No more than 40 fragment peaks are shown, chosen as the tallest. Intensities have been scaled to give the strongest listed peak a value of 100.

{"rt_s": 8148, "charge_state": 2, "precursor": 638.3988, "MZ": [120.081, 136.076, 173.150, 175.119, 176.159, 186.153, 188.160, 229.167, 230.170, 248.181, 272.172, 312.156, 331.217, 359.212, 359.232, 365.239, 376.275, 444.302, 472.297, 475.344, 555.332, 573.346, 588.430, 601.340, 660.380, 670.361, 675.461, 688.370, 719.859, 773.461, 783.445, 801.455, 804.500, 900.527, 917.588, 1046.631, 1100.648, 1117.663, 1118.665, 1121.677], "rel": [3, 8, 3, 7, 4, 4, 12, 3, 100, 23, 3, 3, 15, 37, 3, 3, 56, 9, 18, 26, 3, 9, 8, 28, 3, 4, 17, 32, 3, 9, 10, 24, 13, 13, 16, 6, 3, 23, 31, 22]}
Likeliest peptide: [TMT6plex]-EIESIVK[TMT6plex], probability 0.99
Modifications: a TMT 6/10/11-plex tag on the N-terminus and a TMT 6/10/11-plex tag on K7
Mass error: -1.6 ppm
Backbone bonds with an ion: 6 of 6
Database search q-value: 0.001
Observed mass: 1274.783 Da
Order not fixed by the main ion series: none
Peak annotations: 230.170 [intact tag], 331.217 [a1], 359.212 [b1], 376.275 [y1], 444.302 [a2], 472.297 [b2], 475.344 [y2], 573.346 [a3], 588.430 [y3], 601.340 [b3], 660.380 [a4], 670.361 [b4-H2O], 675.461 [y4], 688.370 [b4], 773.461 [a5], 783.445 [b5-H2O], 801.455 [b5], 804.500 [y5], 900.527 [b6], 917.588 [y6]

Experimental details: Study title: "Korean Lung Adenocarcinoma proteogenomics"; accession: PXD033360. The material is from Homo sapiens. The sample: material: lung tissue; clinical group: never-smoker lung adenocarcinoma without EGFR or ALK alteration; extract: tryptic peptides, high-pH reversed-phase fraction, global proteome; fraction: 14. Protein digestion was performed with trypsin. Fragmentation was carried out by HCD, with Q Exactive as the instrument.